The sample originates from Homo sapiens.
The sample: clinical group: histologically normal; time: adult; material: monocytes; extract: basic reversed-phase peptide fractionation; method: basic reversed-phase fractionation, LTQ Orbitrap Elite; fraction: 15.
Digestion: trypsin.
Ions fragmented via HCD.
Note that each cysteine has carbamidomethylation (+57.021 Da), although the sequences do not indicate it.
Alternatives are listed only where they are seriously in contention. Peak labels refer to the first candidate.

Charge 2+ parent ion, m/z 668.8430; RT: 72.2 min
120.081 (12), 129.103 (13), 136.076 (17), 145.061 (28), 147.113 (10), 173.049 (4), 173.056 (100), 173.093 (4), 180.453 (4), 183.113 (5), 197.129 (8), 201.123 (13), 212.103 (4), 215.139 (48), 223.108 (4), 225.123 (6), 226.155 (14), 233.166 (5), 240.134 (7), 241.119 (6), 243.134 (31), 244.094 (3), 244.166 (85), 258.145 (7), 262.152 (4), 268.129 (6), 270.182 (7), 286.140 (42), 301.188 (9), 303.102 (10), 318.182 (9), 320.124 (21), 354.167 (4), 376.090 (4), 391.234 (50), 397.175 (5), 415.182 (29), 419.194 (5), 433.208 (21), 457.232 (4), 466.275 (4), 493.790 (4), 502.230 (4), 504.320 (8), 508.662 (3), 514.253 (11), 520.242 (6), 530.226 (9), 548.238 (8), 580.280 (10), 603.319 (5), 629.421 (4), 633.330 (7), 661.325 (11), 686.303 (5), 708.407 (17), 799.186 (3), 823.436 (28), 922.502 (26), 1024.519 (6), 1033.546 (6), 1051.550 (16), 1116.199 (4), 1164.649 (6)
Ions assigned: 120.081 [Imm-F], 129.103 [y1-18], 145.061 [a1], 147.113 [y1], 173.056 [b1], 215.139 [IE-28 internal], 225.123 [IE-18 internal], 226.155 [y2-18], 243.134 [IE internal], 244.166 [y2], 258.145 [a2], 268.129 [b2-18], 286.140 [b2], 318.182 [GFL internal], 320.124 [DGF internal], 391.234 [y3], 397.175 [b3-18], 415.182 [b3], 419.194 [VDGF internal], 433.208 [DGFL internal], 457.232 [IEVD internal], 504.320 [y4], 514.253 [b4], 686.303 [b6], 708.407 [y6], 823.436 [y7], 922.502 [y8], 1033.546 [y9-18], 1051.550 [y9], 1164.649 [y10]
Top hit: (carb)-EIEVDGFLFPK
Assignment confidence: 99%
Mods: carbamylation on the N-terminus | Formula: C63H93N13O19 | Calculated mass: 1335.6711 Da | Bonds covered: 10 of 10 | Observed mass: 1335.671 Da | Residues the ladder does not order: none